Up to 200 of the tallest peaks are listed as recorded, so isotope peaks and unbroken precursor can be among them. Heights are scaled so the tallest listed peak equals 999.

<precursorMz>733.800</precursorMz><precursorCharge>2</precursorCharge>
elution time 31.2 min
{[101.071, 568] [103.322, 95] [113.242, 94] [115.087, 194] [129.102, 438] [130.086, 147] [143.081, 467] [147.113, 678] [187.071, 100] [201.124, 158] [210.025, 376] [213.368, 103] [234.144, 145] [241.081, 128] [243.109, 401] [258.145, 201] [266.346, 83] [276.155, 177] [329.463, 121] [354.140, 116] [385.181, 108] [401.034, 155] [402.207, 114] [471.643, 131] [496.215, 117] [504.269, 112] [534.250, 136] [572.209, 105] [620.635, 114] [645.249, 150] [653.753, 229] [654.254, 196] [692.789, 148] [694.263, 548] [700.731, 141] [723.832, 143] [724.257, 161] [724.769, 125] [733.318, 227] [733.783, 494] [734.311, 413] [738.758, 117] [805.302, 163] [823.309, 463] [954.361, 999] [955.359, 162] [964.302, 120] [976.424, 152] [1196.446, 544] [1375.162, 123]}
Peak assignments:
- 101.071: imm. Q
- 115.087: a2
- 129.102: y1-18
- 130.086: y1-17
- 143.081: b2
- 147.113: y1
- 243.109: internal-QN
- 258.145: y2-18
- 276.155: y2
- 385.181: b4
- 496.215: b5-17
- 534.250: y4
- 653.753: y10-18^2
- 654.254: y10-18^2 iso1
- 694.263: y5
- 805.302: y6-18
- 823.309: y6
- 954.361: y7
- 955.359: y7 iso1
- 1196.446: y9
Candidates, best first:
  AAQNQMEC(+57.02)EEEK	0.99
PTMs: carbamidomethylation on C8
Elemental formula: C56H91N17O25S2
Calculated monoisotopic mass: 1465.5813 Da
Intensity explained: 59%
Bonds covered: 9 of 11
Protein: FYVE, RhoGEF and PH domain-containing protein 4 (FGD4, Q96M96)
Organism: Homo sapiens
Precursor neutral mass: 1465.585 Da
Order not fixed by the main ion series: none

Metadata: Sample source (organism): Homo sapiens. Experimental condition: material: colorectal tissue, microdissected cells (FFPE); clinical group: cancer. Fragmented using HCD.